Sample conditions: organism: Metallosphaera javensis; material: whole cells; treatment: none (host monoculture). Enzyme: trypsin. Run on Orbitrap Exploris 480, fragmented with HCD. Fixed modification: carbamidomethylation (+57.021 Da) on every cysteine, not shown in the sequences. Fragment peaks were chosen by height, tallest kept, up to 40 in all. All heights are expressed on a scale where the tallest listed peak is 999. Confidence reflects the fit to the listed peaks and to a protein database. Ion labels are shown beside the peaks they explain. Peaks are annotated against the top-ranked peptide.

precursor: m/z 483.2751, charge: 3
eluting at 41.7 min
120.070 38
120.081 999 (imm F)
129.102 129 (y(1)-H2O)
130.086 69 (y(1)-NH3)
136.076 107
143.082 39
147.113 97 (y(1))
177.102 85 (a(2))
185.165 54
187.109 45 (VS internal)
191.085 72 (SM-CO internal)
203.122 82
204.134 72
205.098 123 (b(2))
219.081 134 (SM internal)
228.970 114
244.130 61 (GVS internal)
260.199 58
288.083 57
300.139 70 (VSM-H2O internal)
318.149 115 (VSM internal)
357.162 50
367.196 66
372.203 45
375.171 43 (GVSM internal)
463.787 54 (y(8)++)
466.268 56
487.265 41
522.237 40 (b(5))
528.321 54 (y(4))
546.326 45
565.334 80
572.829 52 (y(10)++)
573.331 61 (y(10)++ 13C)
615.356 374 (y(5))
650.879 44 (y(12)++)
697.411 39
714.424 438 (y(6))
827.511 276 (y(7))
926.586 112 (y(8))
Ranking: {"FGVSMVIVSQRPK": "99%"}
Theoretical neutral mass: 1446.8017 Da
Explained intensity: 77%
Bond coverage: 9 of 12